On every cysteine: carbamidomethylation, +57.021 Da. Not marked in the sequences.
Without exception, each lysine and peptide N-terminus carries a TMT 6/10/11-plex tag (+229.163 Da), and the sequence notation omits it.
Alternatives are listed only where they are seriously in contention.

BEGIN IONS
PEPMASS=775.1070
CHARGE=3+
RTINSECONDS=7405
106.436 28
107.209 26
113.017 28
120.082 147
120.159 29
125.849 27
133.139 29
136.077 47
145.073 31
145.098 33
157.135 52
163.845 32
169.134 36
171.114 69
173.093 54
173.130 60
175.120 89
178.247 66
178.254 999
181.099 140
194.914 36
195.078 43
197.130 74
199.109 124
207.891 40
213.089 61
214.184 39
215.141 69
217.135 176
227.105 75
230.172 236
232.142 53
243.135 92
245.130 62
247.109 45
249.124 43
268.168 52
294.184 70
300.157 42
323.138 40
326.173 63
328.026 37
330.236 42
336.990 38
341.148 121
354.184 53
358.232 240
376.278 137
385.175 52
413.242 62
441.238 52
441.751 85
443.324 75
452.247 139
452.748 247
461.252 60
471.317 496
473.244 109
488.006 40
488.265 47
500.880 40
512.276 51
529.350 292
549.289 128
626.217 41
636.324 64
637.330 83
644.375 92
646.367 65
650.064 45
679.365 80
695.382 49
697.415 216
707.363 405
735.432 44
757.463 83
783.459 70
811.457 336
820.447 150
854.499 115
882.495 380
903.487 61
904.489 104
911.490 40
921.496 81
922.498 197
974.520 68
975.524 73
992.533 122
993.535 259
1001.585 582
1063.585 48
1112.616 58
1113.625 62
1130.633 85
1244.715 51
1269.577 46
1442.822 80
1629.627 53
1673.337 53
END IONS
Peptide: QLPENAPTLEPFLDLAIGR, very high
Modified residues: only the fixed ones; Error: +8.8 ppm; Bonds covered: 12 of 18; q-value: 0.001; Protein: Adenylate cyclase (Dhaf_2542, B8FUF5); Taxon: Desulfitobacterium hafniense; Neutral mass: 2322.299 Da
Marked peaks: 175.120 -> y(1) | 232.142 -> y(2) | 529.350 -> y(5) | 644.375 -> y(6) | 757.463 -> y(7) | 1001.585 -> y(9) | 1130.633 -> y(10) | 358.232 -> b(1) | 471.317 -> b(2) | 697.415 -> b(4) | 811.457 -> b(5) | 882.495 -> b(6) | 1112.616 -> y(10)-H2O | 330.236 -> a(1) | 443.324 -> a(2) | 783.459 -> a(5) | 854.499 -> a(6) | 300.157 -> internal DLA | 323.138 -> internal PEN-H2O | 341.148 -> internal PEN | 413.242 -> internal LDLA | 441.238 -> internal PTLE | 473.244 -> internal PFLD | 120.082 -> Imm-F | 230.172 -> cleaved tag | 1113.625 -> y(10)-H2O isotope

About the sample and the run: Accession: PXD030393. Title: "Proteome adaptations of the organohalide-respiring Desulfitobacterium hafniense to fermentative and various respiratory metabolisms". Species: Desulfitobacterium hafniense DCB-2. Sample conditions: strain: DCB-2; material: cells; extract: OFF-Gel peptide fraction; fraction: 01. Digest: trypsin. Acquired on Orbitrap Fusion Lumos with HCD.